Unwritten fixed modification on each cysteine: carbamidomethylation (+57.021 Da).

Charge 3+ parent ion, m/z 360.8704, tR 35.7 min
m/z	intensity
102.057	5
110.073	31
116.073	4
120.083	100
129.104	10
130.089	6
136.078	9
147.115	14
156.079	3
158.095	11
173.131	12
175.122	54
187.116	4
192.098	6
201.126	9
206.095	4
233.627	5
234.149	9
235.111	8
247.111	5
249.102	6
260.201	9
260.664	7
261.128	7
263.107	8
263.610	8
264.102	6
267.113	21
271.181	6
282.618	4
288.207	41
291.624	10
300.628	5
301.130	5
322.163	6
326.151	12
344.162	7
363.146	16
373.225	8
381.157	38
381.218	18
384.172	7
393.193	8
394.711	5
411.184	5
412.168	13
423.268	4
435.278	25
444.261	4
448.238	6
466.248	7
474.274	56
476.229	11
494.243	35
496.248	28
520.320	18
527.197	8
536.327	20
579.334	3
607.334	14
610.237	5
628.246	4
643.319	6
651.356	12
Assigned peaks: 102.057 is a1, 110.073 is H immonium, 158.095 is y1-NH3, 175.122 is y1, 249.102 is b2-H2O, 267.113 is b2, 344.162 is y3-NH3, 363.146 is b3-H2O, 381.157 is b3, 466.248 is a4, 474.274 is y4, 476.229 is b4-H2O, 494.243 is b4, 579.334 is a5, 607.334 is b5
Candidates, best first:
  EHNLLIGER (prob. 0.98)
Monoisotopic mass: 1079.5724 Da; Precursor mass error: +15.7 ppm; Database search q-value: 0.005; Protein match: Cell shape-determining protein MreB (mbl, A0A1D2JY36); Position in protein: 192-200; Order not shown by the fragments: E1-H2, I6-E8

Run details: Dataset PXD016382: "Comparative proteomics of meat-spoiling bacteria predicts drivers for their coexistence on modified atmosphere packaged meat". Experimental condition: material: bacterial cells; medium: meat simulation medium; time: exponential growth phase. Digestion enzyme: trypsin. Spectra from Q Exactive HF-X, fragmentation method HCD.